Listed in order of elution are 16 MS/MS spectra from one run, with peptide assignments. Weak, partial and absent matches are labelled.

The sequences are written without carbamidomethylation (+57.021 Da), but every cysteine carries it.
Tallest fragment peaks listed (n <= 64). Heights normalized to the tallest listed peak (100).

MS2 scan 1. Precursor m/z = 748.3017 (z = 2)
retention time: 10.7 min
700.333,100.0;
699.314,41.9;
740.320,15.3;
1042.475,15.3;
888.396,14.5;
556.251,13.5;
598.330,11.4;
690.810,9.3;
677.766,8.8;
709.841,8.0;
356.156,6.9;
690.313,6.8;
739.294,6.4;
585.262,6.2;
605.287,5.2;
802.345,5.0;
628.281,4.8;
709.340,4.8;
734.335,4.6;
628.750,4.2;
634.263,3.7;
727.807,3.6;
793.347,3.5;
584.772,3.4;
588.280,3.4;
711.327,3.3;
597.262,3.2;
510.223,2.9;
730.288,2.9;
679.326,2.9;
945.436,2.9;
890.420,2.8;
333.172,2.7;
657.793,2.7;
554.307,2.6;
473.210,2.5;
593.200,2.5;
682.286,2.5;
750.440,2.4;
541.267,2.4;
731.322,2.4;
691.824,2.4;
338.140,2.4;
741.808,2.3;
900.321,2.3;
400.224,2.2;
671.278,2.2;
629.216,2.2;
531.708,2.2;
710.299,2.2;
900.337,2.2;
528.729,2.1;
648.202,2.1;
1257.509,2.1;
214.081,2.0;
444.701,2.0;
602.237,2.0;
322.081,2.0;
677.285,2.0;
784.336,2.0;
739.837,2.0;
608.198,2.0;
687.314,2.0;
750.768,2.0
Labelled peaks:
mz,ion
699.314,prec-98^2
1042.475,y12
888.396,y10
556.251,y13-98^2
356.156,b5-98
739.294,prec-18^2
605.287,y7
628.281,y15-98^2
734.335,y8
793.347,b10-98
584.772,y14-98^2
510.223,b7-98
945.436,y11
333.172,y3
473.210,y11^2
444.701,y10^2
608.198,b7
Candidate: AASGS(+79.97)PGPGEGSAGGEK [85%]
Elemental formula: C56H91N18O28P
Explained intensity: 34%
Neutral mass: 1494.589 Da

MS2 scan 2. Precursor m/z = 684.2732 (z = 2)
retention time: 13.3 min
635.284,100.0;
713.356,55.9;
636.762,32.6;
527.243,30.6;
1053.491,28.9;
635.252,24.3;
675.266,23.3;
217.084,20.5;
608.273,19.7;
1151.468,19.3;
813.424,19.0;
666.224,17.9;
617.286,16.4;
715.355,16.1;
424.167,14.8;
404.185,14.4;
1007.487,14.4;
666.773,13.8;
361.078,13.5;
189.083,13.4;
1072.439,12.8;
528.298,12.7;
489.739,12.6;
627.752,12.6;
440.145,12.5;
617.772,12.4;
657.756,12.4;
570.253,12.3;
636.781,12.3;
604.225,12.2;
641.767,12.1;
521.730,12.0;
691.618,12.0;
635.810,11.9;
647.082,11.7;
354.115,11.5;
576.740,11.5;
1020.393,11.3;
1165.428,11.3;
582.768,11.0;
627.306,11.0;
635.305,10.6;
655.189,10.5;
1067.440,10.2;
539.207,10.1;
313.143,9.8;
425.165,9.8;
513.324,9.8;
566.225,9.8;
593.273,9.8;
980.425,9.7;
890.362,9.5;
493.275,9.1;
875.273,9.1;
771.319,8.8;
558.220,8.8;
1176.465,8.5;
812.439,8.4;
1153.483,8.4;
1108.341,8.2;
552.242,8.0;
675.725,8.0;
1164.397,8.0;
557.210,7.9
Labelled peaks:
mz,ion
635.284,prec-98^2
713.356,y7
527.243,y11-98^2
1053.491,y11-98
675.266,prec-18^2
217.084,b2
1151.468,y11
655.189,b6
539.207,y10-17^2
812.439,y8
557.210,b6-98
Candidate: SEGDS(+79.97)VGESVHGK [35%]
Neutral mass: 1366.532 Da

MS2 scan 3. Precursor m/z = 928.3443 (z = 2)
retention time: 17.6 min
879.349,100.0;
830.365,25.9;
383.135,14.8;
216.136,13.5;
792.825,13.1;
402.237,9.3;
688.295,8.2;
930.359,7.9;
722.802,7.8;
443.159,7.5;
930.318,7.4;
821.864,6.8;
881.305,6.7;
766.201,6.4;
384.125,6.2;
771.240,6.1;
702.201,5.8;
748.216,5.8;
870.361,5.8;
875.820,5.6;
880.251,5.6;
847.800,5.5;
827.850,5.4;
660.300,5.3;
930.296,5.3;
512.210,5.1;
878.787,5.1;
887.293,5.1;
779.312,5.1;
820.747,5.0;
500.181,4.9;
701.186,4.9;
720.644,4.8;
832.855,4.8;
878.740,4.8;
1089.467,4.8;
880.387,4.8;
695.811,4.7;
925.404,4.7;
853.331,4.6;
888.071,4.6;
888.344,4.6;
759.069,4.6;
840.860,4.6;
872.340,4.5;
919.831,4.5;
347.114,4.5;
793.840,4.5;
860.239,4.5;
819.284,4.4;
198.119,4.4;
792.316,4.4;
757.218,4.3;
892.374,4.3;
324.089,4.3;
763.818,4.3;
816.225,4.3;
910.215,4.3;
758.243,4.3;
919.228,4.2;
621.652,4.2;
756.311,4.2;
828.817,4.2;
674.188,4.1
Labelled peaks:
mz,ion
879.349,prec-98^2
383.135,b3
216.136,b2
688.295,b6-17
443.159,y4
875.820,b15^2
660.300,y7-98
887.293,y8
500.181,y5
872.340,b7
919.831,prec-17^2
792.316,b14^2
Candidate: SKS(+79.97)PPKS(+79.97)PEEEGAVS(+79.97)S [95%]
Elemental formula: C67H113N18O37P3
Explained intensity: 37%
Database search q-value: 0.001
Neutral mass: 1854.674 Da

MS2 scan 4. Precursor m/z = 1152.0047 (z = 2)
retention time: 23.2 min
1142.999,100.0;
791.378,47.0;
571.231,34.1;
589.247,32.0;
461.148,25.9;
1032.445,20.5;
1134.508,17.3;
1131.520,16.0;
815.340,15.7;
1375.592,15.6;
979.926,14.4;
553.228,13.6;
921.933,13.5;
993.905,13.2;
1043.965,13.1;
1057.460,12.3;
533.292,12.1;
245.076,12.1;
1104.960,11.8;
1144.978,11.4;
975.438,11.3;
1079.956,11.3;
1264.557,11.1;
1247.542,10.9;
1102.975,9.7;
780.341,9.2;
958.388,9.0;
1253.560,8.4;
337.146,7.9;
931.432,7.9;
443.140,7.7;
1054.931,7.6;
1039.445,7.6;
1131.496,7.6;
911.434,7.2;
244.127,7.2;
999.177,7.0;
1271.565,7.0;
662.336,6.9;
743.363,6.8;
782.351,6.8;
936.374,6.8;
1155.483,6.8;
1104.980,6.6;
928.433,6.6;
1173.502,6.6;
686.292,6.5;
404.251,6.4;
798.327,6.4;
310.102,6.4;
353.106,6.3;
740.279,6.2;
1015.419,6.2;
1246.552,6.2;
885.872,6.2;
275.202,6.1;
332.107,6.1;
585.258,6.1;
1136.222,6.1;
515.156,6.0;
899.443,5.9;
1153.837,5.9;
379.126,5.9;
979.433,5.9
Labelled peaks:
mz,ion
1142.999,prec-18^2
791.378,y6
571.231,b5-18
589.247,b5
461.148,b4
1032.445,y9
1131.520,y10
815.340,b7
1375.592,y12
921.933,y16^2
1043.965,y18^2
1057.460,b9
533.292,y4
245.076,int. ED
975.438,y8
958.388,y8-17
1253.560,b11-18
443.140,b4-18
1039.445,b9-18
244.127,int. DK
1271.565,b11
662.336,y5
1155.483,b10-17
928.433,b8
686.292,b6
404.251,y3
798.327,b7-17
1015.419,y9-17
1246.552,y11
885.872,b16^2
332.107,int. SED
979.433,y17^2
Candidate: ESEDKPEIEDVGS(-18.01)DEEEEKK [75%]; or ESEDKPEIEDVGSD(-18.01)EEEEKK [15%]
The fragments leave the site open.
Neutral mass: 2301.995 Da

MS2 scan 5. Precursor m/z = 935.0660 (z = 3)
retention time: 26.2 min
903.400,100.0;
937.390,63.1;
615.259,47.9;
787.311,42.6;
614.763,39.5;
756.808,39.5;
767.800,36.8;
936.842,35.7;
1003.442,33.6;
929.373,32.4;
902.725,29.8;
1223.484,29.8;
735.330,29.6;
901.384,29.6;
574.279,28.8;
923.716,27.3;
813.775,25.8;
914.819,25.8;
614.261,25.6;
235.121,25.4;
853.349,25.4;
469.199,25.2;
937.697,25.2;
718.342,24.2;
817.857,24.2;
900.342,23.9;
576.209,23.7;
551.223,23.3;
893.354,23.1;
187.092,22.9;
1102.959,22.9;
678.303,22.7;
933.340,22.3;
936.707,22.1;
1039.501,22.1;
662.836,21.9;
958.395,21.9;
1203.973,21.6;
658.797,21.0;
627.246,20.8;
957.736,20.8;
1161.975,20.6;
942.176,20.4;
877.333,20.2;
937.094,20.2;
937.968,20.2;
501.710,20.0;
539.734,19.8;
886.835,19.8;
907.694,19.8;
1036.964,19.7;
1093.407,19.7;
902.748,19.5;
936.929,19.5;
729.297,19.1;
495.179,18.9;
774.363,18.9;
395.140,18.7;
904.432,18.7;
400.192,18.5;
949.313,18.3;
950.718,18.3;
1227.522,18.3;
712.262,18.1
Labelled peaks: -
Candidate: none found
Neutral mass: 2802.176 Da

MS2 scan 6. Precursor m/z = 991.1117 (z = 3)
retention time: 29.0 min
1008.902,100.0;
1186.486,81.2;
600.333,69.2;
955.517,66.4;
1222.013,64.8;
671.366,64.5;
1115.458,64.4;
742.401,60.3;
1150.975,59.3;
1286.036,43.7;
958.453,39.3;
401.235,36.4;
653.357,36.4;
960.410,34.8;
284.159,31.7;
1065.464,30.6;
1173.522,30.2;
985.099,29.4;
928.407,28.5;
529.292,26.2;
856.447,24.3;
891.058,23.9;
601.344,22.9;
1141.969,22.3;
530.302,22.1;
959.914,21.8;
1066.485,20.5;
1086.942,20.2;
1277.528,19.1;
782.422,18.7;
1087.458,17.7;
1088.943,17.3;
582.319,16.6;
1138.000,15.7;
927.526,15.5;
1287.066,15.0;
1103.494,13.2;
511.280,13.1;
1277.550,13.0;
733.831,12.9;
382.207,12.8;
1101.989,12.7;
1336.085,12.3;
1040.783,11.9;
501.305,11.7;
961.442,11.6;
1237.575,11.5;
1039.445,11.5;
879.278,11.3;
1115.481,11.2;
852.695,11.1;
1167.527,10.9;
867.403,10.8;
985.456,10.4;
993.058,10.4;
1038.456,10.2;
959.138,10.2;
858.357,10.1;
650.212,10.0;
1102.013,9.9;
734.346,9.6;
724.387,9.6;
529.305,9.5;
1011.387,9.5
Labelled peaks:
mz,ion
600.333,b6
955.517,b11
671.366,b7
742.401,b8
401.235,b4
653.357,b7-18
284.159,b3-18
1065.464,y8
985.099,prec-17^3
529.292,b5
856.447,b10
1141.969,y22-17^2
582.319,b6-18
511.280,b5-18
733.831,y12^2
724.387,b8-18
Candidate: TSIVQAAAGGVPGGGS(+79.97)NN(+0.98)GKTPVCHQCHK selected as M+1 [65%]; or TSIVQAAAGGVPGGGSNNGKT(+79.97)PVCHQCHK selected as M+2 [15%]
Neutral mass: 2970.313 Da (M+1 peak)

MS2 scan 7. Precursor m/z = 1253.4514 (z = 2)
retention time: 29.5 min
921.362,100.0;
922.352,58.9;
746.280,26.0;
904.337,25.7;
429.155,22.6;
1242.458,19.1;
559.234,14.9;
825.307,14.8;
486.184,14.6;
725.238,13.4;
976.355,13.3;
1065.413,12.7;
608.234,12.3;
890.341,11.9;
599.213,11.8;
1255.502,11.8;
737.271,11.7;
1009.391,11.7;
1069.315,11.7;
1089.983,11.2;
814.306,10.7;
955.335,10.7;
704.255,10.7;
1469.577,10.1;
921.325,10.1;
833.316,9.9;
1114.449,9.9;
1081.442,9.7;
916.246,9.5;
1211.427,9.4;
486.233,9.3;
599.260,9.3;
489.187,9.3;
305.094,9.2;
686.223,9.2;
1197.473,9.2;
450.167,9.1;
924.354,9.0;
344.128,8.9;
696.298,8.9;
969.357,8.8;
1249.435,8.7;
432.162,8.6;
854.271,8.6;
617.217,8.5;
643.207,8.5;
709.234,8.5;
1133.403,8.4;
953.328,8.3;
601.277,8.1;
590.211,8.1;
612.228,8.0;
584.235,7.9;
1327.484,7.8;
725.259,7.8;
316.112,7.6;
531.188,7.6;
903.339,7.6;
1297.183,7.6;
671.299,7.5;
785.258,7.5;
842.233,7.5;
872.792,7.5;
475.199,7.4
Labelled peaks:
mz,ion
921.362,y9
904.337,y9-17
486.184,int. PSEDG
1065.413,y11
608.234,y6
737.271,y7
953.328,b9
316.112,int. EEG
671.299,b7
475.199,y5-18
Candidate: LQEEGGGS(+79.97)DEEETGSPSEDGMQSA [85%]
Elemental formula: C93H145N26O51PS
Explained intensity: 26%
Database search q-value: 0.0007
Neutral mass: 2504.888 Da

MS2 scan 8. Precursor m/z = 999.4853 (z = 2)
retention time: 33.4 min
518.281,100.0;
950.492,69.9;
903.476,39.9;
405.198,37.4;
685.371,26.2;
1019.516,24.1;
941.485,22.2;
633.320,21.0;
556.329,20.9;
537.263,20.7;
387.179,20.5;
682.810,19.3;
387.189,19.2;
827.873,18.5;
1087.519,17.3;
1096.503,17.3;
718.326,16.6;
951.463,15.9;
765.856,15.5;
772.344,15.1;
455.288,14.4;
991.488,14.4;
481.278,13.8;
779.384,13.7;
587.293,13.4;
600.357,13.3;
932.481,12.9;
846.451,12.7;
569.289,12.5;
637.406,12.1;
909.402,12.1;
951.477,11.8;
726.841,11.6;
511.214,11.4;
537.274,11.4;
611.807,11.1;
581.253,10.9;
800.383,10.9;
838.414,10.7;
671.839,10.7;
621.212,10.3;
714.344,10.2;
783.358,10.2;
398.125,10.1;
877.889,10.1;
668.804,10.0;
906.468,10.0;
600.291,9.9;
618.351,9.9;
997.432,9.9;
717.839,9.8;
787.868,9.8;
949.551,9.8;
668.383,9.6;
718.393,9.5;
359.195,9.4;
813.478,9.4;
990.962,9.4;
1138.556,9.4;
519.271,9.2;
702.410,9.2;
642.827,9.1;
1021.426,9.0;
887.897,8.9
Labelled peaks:
mz,ion
518.281,y4
950.492,prec-98^2
903.476,y8
405.198,y3
685.371,b6
682.810,b12-17^2
387.189,y3-18
827.873,y14-18^2
1087.519,y10-98
772.344,y13^2
455.288,b4
846.451,y7
877.889,y15-17^2
787.868,y14-98^2
718.393,y6
813.478,b7
990.962,prec-17^2
Candidate: IIVEETKS(+79.97)N(+0.98)GQTVIEEK [90%]
Elemental formula: C82H141N20O35P
Explained intensity: 42%
Neutral mass: 1996.956 Da

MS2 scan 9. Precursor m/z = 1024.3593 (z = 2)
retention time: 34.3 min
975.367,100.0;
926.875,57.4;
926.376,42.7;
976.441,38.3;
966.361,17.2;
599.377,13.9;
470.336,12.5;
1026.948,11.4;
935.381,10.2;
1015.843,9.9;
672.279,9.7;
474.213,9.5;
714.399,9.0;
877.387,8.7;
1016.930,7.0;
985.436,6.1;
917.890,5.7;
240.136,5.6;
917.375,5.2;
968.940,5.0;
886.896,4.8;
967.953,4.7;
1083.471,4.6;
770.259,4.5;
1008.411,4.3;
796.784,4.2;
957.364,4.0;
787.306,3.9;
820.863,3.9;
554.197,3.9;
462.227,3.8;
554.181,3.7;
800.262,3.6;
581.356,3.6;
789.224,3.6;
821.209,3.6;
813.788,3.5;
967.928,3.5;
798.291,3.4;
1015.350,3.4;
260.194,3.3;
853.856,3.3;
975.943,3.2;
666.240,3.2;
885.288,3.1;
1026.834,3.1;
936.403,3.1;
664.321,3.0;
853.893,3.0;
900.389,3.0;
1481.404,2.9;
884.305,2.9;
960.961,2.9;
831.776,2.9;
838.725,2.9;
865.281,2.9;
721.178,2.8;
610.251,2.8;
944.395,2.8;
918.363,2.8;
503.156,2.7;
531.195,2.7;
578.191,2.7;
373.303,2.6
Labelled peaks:
mz,ion
975.367,prec-98^2
599.377,y5
470.336,y4
1015.843,prec-17^2
672.279,b6-98
474.213,b4
714.399,y6
240.136,b2-18
770.259,b6
787.306,b7-98
581.356,y5-18
789.224,b13-98^2
1015.350,prec-18^2
260.194,y2
885.288,b7
Candidate: KESES(+79.97)EDS(+79.97)S(+79.97)DDEPLIK [50%]; or KES(+79.97)ESEDS(+79.97)S(+79.97)DDEPLIK [40%]
The fragments leave the site open.
Neutral mass: 2046.704 Da

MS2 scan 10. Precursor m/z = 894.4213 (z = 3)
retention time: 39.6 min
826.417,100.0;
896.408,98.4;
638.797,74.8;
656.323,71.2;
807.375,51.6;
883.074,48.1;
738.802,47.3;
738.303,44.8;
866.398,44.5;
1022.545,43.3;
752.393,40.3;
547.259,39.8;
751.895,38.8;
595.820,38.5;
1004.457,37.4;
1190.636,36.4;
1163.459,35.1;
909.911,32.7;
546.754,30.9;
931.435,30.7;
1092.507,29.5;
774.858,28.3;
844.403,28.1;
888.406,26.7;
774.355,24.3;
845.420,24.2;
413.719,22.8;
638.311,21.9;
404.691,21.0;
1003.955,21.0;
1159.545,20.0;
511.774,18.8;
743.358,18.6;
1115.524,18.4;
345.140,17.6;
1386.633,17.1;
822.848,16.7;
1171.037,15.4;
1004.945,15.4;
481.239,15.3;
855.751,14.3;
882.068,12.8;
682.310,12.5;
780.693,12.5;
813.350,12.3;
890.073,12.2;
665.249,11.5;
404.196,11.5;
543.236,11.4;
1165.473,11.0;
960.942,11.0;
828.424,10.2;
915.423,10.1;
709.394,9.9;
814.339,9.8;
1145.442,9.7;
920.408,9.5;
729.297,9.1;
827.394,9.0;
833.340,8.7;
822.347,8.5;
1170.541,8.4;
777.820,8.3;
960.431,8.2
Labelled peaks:
mz,ion
638.797,y12^2
547.259,y10^2 13C
546.754,y10^2
1092.507,y10
774.858,y15-17^2
888.406,prec-17^3
774.355,y7-17
1115.524,b12
1386.633,b15-18
Candidate: DSGSDTASAIIPSTTPSVDSDDESVVK selected as M+1 [35%]; or EDFLKKWENPTQNNAGLEDFER selected as M+1 [10%]
Different peptides fit this precursor.
Neutral mass: 2680.242 Da (M+1 peak)

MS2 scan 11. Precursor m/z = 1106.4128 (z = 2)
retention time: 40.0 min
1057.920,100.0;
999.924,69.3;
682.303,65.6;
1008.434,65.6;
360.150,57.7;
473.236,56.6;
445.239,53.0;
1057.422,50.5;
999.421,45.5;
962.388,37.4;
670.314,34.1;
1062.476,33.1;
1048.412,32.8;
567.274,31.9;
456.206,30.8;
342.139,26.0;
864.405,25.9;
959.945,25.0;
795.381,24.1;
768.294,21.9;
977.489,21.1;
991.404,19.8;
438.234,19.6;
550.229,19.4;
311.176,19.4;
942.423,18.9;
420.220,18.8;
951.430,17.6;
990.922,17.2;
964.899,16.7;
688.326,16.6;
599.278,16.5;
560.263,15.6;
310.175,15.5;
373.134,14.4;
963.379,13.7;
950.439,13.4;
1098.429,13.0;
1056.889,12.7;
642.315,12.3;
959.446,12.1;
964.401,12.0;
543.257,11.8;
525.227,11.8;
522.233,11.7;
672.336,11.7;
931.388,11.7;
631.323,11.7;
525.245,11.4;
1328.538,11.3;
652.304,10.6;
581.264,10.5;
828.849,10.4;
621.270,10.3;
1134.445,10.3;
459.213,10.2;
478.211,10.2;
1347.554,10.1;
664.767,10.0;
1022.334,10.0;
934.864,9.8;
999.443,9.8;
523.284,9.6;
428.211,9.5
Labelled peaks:
mz,ion
1057.920,prec-98^2 13C
682.303,y5
360.150,b4
473.236,b5
445.239,a5
1057.422,prec-98^2
962.388,y7
670.314,b8-18
567.274,y4
456.206,b5-17
342.139,b4-18
864.405,y7-98
795.381,y6
977.489,y8-98
438.234,y3
420.220,y3-18
688.326,b8
599.278,b7-18
560.263,b6
310.175,y2
373.134,int. DEQ
1022.334,b10
934.864,y16-98^2
Candidate: TGSNISGAS(+79.97)S(+79.97)DIS(+79.97)LDEQYK [55%]; or TGSNIS(+79.97)GASS(+79.97)DIS(+79.97)LDEQYK [25%]; or TGSNIS(+79.97)GAS(+79.97)SDIS(+79.97)LDEQYK [20%]
The fragments leave the site open.
Neutral mass: 2210.811 Da

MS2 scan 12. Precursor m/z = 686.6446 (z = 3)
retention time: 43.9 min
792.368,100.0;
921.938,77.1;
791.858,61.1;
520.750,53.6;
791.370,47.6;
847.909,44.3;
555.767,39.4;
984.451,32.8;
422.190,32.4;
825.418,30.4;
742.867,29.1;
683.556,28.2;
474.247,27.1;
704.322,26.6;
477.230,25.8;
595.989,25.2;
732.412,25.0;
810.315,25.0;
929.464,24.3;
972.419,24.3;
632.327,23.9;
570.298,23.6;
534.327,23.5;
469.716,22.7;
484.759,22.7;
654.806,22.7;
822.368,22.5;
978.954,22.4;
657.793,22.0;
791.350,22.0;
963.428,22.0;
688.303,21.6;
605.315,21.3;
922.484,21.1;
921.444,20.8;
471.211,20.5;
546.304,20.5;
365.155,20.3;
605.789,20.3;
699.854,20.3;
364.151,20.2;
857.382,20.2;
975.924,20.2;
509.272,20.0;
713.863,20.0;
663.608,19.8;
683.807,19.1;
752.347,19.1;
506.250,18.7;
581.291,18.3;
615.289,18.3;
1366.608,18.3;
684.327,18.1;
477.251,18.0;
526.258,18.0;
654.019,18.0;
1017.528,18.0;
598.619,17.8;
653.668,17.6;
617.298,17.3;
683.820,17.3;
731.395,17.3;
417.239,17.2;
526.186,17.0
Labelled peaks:
mz,ion
791.370,y13^2
847.909,y14^2
477.230,b4
570.298,y10-98^2
469.716,y7^2
978.954,y16^2
921.444,y15^2
364.151,b3
1366.608,y11
684.327,y11^2 13C
683.820,y11^2
417.239,y3
Candidate: TDFLSQEGLEKS(+79.97)PEEIR [99%]
Elemental formula: C85H137N22O35P
Explained intensity: 18%
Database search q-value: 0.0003
Neutral mass: 2056.912 Da

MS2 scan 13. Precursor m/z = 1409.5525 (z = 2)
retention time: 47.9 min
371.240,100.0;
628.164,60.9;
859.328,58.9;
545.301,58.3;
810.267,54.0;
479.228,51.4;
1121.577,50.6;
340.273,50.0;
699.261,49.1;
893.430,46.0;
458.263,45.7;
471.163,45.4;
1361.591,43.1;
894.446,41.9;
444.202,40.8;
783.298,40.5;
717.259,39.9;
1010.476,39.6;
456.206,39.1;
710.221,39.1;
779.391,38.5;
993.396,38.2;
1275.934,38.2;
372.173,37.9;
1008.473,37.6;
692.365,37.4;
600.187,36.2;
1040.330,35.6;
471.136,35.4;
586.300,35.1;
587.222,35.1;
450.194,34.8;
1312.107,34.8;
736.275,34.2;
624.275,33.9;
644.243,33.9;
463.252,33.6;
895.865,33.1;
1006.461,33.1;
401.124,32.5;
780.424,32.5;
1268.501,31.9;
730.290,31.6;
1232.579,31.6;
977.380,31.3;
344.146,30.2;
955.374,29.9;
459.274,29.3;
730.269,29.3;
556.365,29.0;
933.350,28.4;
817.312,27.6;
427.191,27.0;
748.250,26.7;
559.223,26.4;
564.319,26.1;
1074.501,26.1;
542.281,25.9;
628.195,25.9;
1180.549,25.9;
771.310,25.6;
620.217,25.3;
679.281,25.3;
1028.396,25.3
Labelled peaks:
mz,ion
371.240,y3
545.301,y5
1121.577,y10
893.430,y8
458.263,y4
779.391,y7
1008.473,y9
692.365,y6
587.222,b5
1028.396,b9-17
Candidate: VENEDEELSSS(+79.97)TES(+79.97)IDNSFSSPVR selected as M+1 [20%]; or VENEDEELSSST(+79.97)ES(+79.97)IDNSFSSPVR selected as M+1 [15%]; or VENEDEELSS(+79.97)STES(+79.97)IDNSFSSPVR selected as M+1 [15%]; or VENEDEELS(+79.97)SSTES(+79.97)IDNSFSSPVR selected as M+1 [10%]
The fragments leave the site open.
Neutral mass: 2817.090 Da (M+1 peak)

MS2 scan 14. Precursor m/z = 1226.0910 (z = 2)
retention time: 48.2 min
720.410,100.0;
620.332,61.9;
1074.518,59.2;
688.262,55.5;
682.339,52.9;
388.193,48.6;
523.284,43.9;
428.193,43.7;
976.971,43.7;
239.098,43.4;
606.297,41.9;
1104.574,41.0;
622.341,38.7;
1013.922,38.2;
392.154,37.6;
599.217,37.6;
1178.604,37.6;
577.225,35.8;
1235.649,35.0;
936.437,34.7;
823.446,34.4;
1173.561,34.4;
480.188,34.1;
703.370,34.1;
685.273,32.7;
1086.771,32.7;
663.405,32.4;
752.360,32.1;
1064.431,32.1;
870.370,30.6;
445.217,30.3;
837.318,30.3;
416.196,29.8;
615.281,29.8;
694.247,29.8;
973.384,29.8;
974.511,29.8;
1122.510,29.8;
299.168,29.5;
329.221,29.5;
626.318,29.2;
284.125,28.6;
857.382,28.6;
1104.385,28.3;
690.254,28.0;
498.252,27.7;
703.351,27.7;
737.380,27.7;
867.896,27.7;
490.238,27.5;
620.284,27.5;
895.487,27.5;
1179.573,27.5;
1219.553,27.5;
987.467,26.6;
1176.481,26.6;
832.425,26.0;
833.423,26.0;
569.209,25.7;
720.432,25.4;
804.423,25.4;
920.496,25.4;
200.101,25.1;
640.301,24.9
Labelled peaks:
mz,ion
703.370,y6
832.425,y7
833.423,y7 13C
Candidate: DYERVLELEPNNFEATNELR [30%]
Neutral mass: 2450.167 Da

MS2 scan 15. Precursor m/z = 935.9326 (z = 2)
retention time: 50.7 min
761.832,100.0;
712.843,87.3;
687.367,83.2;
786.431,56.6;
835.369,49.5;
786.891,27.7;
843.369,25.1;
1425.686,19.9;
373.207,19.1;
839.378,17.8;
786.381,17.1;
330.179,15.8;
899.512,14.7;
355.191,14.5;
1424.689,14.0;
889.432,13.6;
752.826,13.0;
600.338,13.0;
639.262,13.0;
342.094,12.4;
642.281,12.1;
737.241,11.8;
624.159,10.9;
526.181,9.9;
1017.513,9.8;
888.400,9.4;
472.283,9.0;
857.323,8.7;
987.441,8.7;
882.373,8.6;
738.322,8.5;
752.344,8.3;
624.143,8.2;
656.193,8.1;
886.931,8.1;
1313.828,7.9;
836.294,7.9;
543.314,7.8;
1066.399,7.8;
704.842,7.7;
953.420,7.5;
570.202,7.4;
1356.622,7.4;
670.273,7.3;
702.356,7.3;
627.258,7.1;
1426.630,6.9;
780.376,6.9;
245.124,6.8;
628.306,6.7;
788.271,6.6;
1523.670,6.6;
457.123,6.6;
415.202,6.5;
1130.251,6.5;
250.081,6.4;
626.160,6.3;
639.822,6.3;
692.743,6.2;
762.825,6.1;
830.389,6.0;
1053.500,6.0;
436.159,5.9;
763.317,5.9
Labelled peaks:
mz,ion
761.832,y14^2
712.843,y14-98^2
687.367,y7
786.431,y8
835.369,y15^2
1425.686,y14-98 13C
373.207,y3
786.381,y15-98^2
330.179,b3-18
899.512,y9
355.191,y3-18
1424.689,y14-98
752.826,y14-18^2
600.338,y6
737.241,int. PS(+79.97)DEDI
472.283,y4
543.314,y5
1066.399,b9-18
Candidate: VTFPS(+79.97)DEDIVSGAVEPK selected as M+1 [98%]
Elemental formula: C79H125N18O32P
Explained intensity: 57%
Neutral mass: 1869.851 Da (M+1 peak)

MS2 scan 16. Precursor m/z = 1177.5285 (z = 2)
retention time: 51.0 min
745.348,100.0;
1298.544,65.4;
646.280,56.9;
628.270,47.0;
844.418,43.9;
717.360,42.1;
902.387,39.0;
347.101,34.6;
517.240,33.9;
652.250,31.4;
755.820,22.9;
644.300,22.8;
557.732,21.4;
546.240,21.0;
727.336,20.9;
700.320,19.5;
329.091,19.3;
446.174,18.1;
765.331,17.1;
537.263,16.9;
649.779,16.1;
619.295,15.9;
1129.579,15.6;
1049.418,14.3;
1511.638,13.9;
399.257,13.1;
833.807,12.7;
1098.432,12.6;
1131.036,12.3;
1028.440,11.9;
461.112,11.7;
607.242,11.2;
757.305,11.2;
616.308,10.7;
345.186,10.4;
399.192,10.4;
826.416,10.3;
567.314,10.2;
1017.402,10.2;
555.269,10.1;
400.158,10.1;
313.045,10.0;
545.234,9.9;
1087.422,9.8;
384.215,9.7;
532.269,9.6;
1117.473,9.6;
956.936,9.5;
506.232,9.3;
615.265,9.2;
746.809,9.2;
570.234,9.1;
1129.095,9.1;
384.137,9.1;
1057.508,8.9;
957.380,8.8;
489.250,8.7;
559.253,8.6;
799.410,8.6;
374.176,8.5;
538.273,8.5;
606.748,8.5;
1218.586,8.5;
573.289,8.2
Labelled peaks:
mz,ion
745.348,b7
1298.544,y10
646.280,b6
628.270,b6-18
844.418,b8
717.360,a7
902.387,y6
347.101,int. GCE
517.240,b5
652.250,y4
755.820,y12^2
727.336,b7-18
329.091,int. GCE-18
765.331,y5
649.779,y10^2
826.416,b8-18
1017.402,y7
746.809,y12-18^2
Candidate: SLVGCEVVPDPSPDHLY(+79.97)SFR [90%]
Elemental formula: C101H153N26O35PS
Explained intensity: 54%
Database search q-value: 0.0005
Neutral mass: 2353.042 Da

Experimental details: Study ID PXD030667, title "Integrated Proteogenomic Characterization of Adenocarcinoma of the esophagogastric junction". organism=Homo sapiens. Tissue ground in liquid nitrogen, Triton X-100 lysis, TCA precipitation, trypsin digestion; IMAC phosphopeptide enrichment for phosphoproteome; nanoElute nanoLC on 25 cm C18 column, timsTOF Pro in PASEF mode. Digestion was done with trypsin.